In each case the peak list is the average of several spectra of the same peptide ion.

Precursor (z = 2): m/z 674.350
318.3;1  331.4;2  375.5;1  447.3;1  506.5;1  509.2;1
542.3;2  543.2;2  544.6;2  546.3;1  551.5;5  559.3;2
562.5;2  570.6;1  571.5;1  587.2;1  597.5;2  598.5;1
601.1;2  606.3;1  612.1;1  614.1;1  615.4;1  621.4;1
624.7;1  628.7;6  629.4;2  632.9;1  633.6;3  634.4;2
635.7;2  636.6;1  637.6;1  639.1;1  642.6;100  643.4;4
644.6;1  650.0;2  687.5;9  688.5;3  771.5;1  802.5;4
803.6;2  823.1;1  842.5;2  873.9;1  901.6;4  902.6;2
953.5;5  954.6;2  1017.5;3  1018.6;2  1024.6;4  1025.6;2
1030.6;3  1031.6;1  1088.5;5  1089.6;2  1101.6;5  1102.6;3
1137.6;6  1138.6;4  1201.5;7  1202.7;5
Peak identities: [(331.4, "y3 +ALK"), (687.5, "y6 +RAE"), (802.5, "y7 +D"), (901.6, "y8 +V"), (1030.6, "y9 +E"), (1101.6, "y10 +A"), (551.5, "y10 2+"), (1017.5, "b9"), (1088.5, "b10 +A"), (1201.5, "b11 +L"), (688.5, "y6 iso1"), (803.6, "y7 iso1"), (902.6, "y8 iso1"), (1018.6, "b9 iso1"), (1031.6, "y9 iso1"), (1089.6, "b10 iso1"), (1102.6, "y10 iso1"), (1202.7, "b11 iso1")]
Assignment: M[Oxidation]VAEVDRAEALK
P(correct): 99%
Modifications: oxidation on M1
Monoisotopic mass: 1346.6864 Da
Matched intensity: 26%
Protein's organism: Schizosaccharomyces pombe

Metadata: The analysed material came from Schizosaccharomyces pombe. Fragmentation: CID. Fragment tolerance: 0.5 m/z.